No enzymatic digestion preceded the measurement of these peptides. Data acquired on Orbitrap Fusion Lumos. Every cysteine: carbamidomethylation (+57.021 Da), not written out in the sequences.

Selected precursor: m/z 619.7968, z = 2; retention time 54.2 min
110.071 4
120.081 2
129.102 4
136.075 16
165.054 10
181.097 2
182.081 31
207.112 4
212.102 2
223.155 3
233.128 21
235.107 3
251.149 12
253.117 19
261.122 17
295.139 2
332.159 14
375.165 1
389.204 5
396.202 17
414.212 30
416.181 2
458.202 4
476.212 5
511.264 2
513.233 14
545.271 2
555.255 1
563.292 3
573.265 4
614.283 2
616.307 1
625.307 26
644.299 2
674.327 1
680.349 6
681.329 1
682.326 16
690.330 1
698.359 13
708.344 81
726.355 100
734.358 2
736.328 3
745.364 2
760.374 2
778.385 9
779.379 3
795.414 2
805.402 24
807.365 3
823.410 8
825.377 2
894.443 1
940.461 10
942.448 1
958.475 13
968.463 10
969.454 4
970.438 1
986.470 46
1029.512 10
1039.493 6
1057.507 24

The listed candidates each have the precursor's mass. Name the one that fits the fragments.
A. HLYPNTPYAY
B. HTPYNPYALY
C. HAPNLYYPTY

A, peptide HLYPNTPYAY.

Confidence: almost certain
Interpreted peaks: 110.071 -> immonium H, 136.075 -> immonium Y, 182.081 -> y1, 212.102 -> int(PN), 223.155 -> a2, 233.128 -> int(YP-CO), 235.107 -> y2-H2O, 251.149 -> b2, 253.117 -> y2, 261.122 -> int(YP), 332.159 -> int(PYA), 375.165 -> int(YPN), 396.202 -> b3-H2O, 414.212 -> b3, 416.181 -> y3, 476.212 -> int(YPNT), 511.264 -> b4, 513.233 -> y4, 573.265 -> int(PNTPY), 614.283 -> y5, 625.307 -> b5, 644.299 -> int(PNTPYA), 698.359 -> a6, 708.344 -> b6-H2O, 726.355 -> b6, 795.414 -> a7, 805.402 -> b7-H2O, 807.365 -> y7-H2O, 823.410 -> b7, 825.377 -> y7, 958.475 -> a8, 968.463 -> b8-H2O, 986.470 -> b8, 1029.512 -> a9, 1039.493 -> b9-H2O, 1057.507 -> b9